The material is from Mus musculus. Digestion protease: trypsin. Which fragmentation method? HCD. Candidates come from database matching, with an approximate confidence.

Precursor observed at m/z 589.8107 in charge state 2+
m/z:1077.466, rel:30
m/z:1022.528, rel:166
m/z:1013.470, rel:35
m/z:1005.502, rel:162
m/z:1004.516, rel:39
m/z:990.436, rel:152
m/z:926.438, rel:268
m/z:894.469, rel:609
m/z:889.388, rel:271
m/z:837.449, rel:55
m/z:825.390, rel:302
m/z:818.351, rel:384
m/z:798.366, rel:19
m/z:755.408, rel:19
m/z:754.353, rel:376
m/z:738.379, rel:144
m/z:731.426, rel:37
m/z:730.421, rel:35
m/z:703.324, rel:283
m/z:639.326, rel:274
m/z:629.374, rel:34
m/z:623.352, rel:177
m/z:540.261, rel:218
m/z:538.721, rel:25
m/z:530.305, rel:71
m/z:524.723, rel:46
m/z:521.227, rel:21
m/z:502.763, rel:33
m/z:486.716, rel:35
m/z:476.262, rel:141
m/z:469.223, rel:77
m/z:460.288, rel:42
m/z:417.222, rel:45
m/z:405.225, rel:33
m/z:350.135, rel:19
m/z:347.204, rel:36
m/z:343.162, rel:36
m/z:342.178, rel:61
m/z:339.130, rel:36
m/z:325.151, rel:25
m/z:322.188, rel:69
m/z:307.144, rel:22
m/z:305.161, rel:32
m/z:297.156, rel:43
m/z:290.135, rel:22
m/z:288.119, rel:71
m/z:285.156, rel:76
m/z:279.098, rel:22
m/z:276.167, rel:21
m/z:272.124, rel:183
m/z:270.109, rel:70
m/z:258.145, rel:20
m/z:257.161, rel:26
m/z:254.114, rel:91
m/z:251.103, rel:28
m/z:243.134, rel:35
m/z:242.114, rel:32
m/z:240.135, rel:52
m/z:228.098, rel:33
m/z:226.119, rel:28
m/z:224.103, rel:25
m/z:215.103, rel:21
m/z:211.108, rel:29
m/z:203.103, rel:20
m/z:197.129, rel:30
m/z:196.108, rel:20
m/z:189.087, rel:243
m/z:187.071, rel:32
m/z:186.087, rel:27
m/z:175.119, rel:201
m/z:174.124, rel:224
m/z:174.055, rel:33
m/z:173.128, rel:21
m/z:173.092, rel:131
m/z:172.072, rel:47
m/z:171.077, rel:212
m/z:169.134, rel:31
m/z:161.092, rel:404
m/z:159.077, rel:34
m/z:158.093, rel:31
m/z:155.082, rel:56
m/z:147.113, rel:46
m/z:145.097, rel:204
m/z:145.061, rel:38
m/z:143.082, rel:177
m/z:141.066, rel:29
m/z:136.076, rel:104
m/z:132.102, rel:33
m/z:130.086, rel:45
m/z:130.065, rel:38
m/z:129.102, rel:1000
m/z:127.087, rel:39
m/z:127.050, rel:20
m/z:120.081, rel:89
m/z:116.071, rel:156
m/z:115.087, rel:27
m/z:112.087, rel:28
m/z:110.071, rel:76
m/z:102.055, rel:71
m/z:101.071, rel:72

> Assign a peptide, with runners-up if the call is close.
[Carbamidomethyl]-VQGVDYLATR
Estimated confidence: fairly high, 90%

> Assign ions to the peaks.
101.071 immonium Q, 112.087 immonium R-17, 129.102 a(1), 136.076 immonium Y, 158.093 y(1)-17, 175.119 y(1), 257.161 a(2), 272.124 int(GVD), 276.167 y(2), 285.156 b(2), 325.151 b(3)-17, 342.178 b(3), 347.204 y(3), 460.288 y(4), 502.763 y(9)-18^2+, 623.352 y(5), 738.379 y(6), 837.449 y(7), 894.469 y(8), 1005.502 y(9)-17, 1022.528 y(9)

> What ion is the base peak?
m/z 129.102, ion a(1), the first residue (V), charge 1+, minus CO.

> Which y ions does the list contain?
y1, y2, y3, y4, y5, y6, y7, y8 and y9.

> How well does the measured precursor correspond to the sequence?
Referenced to the computed m/z of 589.8118, the error is -1.9 ppm.

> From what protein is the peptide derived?
Inter alpha-trypsin inhibitor, heavy chain 4 (Itih4, A6X935), residues 911 to 920.